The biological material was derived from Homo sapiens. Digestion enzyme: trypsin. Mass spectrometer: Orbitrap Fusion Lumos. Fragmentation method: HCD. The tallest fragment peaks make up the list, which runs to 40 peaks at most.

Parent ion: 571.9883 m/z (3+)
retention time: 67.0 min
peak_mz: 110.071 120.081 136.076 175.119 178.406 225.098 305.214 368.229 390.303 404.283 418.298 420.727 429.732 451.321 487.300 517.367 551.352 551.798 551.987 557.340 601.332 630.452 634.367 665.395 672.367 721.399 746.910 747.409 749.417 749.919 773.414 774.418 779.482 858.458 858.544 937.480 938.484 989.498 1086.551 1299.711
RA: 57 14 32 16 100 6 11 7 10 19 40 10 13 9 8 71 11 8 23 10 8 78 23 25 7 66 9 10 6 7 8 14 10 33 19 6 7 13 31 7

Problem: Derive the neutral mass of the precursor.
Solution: The calculation (m/z − 1.00728) × 3 returns 1712.943 Da.

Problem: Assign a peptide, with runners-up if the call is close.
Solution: (tmtpro)-VFNIYTDATPLR
Estimated confidence: confident, 99%
Competing matches: none

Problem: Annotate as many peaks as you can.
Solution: 120.081 (F immonium), 136.076 (Y immonium), 175.119 (y1), 305.214 (intact tag), 368.229 (y3-NH3), 404.283 (b1), 551.352 (b2), 557.340 (y5), 665.395 (b3), 672.367 (y6), 773.414 (y7)
Apparently also in the isolation window: (tmtpro)-IVLPMHSFAQLR (3+, m/z 572.67): 487.300 (y4), 517.367 (b2), 630.452 (b3), 634.367 (y5), 721.399 (y6), 858.458 (y7), 858.544 (b5), 989.498 (y8), 1086.551 (y9)